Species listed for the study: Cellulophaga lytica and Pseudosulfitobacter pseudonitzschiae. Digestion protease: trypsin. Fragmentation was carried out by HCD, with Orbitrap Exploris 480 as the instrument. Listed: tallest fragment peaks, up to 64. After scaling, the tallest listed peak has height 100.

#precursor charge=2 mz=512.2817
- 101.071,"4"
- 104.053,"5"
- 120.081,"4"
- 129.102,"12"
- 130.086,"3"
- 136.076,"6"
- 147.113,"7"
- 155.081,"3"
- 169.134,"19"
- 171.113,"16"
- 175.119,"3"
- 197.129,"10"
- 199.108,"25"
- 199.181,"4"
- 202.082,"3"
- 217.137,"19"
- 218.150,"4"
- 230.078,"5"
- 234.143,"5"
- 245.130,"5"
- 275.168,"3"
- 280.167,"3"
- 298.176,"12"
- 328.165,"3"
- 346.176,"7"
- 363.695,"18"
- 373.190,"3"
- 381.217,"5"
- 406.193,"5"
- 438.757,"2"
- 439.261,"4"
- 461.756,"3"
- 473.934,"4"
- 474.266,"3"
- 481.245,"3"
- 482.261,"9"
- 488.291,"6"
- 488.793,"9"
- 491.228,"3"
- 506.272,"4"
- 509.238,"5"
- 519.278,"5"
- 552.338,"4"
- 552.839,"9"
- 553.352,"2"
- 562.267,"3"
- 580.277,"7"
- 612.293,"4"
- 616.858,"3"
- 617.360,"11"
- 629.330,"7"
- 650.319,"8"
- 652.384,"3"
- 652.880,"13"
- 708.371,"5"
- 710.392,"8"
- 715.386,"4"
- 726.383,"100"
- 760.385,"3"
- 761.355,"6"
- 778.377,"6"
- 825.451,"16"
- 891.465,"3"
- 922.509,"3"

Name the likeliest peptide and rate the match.
TPVPFTYAK - firm, 99%

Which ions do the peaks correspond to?
726.383: y6
199.108: b2
169.134: PV-CO internal
363.695: y6++
171.113: a2
825.451: y7
129.102: y1-H2O
298.176: b3
197.129: PV internal
482.261: y4
147.113: y1
629.330: y5
346.176: PFT internal
580.277: PFTYA internal
136.076: imm Y
245.130: PF internal
381.217: y3
509.238: PFTY internal
708.371: y6-H2O
120.081: imm F
218.150: y2
328.165: PFT-H2O internal
922.509: y8
130.086: y1-NH3
280.167: b3-H2O
461.756: y8++

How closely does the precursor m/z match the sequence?
The error is +5.0 ppm relative to the theoretical m/z of 512.2791.

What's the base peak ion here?
The identity of the m/z 726.383 peak is y6: the last 6 residues (PFTYAK), charge 1+.

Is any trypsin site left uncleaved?
None were missed.

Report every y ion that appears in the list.
y1, y2, y3, y4, y5, y6, y7 and y8.